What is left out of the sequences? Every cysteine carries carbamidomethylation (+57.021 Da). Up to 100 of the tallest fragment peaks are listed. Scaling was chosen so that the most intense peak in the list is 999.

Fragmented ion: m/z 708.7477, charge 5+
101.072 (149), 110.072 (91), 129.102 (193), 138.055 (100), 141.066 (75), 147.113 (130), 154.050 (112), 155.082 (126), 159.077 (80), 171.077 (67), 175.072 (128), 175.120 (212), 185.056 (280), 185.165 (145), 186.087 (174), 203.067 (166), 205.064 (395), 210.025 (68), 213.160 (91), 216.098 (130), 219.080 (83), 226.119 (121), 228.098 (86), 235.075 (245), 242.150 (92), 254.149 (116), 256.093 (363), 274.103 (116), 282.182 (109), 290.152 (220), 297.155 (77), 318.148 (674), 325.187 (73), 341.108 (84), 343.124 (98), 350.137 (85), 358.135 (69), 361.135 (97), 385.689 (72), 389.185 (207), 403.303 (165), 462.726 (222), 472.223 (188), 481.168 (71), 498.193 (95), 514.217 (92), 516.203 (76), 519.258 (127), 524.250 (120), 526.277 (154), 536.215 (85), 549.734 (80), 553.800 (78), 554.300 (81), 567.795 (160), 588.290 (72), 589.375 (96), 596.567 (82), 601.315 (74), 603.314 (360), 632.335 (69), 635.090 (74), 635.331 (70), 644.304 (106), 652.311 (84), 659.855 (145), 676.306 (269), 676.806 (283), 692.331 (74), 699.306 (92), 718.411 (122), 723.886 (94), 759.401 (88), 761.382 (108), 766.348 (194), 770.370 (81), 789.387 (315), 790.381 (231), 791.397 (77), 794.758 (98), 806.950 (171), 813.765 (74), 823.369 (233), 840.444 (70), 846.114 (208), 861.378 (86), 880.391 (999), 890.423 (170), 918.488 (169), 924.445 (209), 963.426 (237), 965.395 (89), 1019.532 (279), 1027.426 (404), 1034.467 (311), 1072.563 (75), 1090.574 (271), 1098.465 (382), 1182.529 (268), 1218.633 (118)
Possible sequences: {"DSASQGTGQGDPGPAAGHHAQPLALQATEAEADKKK": "very likely"}
Modified residues: none
Theoretical neutral mass: 3538.7037 Da
Error: -0.4 ppm
Matched intensity: 25%
Bond coverage: 14 of 35
Protein match: Centrosomal protein of 152 kDa (CEP152, O94986)
Measured neutral mass: 3538.702 Da
Residues whose order the peaks leave open: D1-S2, Q5-D11, P14-Q21, P22-L25, E29-A30, E31-D33
Peak labels:
| m/z | ion |
|---|---|
| 147.113 | y1 +K |
| 403.303 | y3 +KK |
| 718.411 | y6 +EAD |
| 918.488 | y8 +EA |
| 1019.532 | y9 +T |
| 1090.574 | y10 +A |
| 1218.633 | y11 +Q |
| 806.950 | y15++ |
| 794.758 | y23+++ |
| 813.765 | y24+++ +G |
| 846.114 | y25+++ +P |
| 203.067 | b2 +DS |
| 274.103 | b3 +A |
| 361.135 | b4 +S |
| 129.102 | y1-H2O |
| 1072.563 | y10-H2O |
| 185.056 | b2-H2O |
| 256.093 | b3-H2O |
| 343.124 | b4-H2O |
| 175.072 | a2 |
| 216.098 | int(GTG) |
| 226.119 | int(GPA) |
| 282.182 | int(PLA) |
| 297.155 | int(AQP) |
| 358.135 | int(GQGD) |
| 101.072 | Q immonium |
| 110.072 | H immonium |

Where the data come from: Origin (species): Homo sapiens. The study identifies the protein content of purified human centrosomes. Two independently prepared centrosome fractions were analysed by nanoLC-MS/MS and their protein contents compared. The sample: material: purified centrosomes; extract: centrosome fraction; method: nanoLC-MS/MS, Q Exactive. Enzyme used for proteolysis: trypsin. Precursor fragmentation: HCD.